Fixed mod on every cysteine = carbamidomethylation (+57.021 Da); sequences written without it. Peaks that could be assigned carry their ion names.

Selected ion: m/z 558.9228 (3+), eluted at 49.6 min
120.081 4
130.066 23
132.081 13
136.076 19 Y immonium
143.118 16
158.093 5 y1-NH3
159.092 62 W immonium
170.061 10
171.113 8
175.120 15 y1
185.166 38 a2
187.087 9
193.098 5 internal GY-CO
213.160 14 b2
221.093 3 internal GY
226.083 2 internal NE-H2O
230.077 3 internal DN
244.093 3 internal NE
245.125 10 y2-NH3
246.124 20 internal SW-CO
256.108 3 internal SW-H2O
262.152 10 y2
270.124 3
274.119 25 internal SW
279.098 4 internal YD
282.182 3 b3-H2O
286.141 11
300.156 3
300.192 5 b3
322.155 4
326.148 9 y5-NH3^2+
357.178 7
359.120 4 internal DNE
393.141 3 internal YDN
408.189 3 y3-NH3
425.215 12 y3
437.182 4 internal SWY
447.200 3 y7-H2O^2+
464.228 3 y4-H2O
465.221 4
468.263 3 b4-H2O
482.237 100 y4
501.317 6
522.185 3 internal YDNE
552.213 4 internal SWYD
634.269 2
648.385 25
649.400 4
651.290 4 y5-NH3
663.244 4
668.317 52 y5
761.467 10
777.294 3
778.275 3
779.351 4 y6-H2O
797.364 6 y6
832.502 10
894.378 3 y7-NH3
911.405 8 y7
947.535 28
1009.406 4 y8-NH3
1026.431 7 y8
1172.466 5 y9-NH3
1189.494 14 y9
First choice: LVSWYDNEWGYSR - 0.99
Mods: none | Monoisotopic mass: 1673.7474 Da | From protein: Glyceraldehyde-3-phosphate dehydrogenase (FUG_LOCUS356247, A0A2H3FL45) | Residues: 310-322 | Residues the ladder does not order: L1-V2
Likely interfering peptide: AVDAIFQVVR, charge 2, m/z 559.32; its peaks: 171.113 b2, 286.141 b3, 357.178 b4, 501.317 y4, 648.385 y5, 761.467 y6, 832.502 y7, 947.535 y8

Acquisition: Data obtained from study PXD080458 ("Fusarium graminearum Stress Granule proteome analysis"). Source species: Fusarium graminearum. Enzymatic digestion was performed using trypsin. Measurements were performed with Q Exactive as the instrument.